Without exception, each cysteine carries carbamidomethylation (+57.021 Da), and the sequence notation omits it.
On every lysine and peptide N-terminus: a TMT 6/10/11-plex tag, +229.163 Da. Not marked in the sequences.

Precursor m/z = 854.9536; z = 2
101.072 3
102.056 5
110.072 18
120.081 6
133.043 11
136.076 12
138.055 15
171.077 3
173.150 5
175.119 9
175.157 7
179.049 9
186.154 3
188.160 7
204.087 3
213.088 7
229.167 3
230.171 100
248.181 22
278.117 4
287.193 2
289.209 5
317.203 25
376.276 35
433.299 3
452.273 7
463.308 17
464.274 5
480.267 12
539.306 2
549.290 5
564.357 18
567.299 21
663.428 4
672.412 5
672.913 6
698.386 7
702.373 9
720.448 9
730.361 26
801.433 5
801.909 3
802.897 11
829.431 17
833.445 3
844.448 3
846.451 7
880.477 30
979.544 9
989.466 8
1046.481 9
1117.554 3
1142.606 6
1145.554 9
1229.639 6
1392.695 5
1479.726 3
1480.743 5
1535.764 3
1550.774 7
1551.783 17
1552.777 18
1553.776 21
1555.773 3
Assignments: 230.171 -> intact tag | 376.276 -> y1 | 880.477 -> y6 | 730.361 -> b4 | 317.203 -> b1 | 567.299 -> b3 | 564.357 -> y3 | 829.431 -> b5 | 463.308 -> y2 | 480.267 -> b2 | 136.076 -> immonium Y | 133.043 -> immonium C(cam) | 720.448 -> y5 | 979.544 -> y7 | 1145.554 -> b8 | 1046.481 -> b7 | 989.466 -> b6 | 452.273 -> a2 | 1142.606 -> y8 | 1229.639 -> y9 | 801.433 -> a5 | 289.209 -> a1 | 1392.695 -> y10 | 549.290 -> b3-H2O | 663.428 -> y4 | 1117.554 -> a8 | 539.306 -> a3
What it could be: {"SYSYVCGVTSK": 0.99}
Molecular formula: C70[13C]8H123N15[15N]2O23S | Precursor mass error: +1.1 ppm | Matched intensity: 61% | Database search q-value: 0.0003 | Source protein: GMP synthase [glutamine-hydrolyzing] (GMPS, A0A669CIX9) | Residues: 536-546 | Organism: Oreochromis niloticus | Order taken from the database: none

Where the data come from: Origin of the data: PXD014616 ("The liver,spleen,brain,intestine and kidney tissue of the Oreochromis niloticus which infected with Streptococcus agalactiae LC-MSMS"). The sample is from Oreochromis niloticus niloticus. Experimental condition: fraction: 5. The digestion used trypsin. The peptide ions were fragmented by HCD; the mass spectrometer was Q Exactive.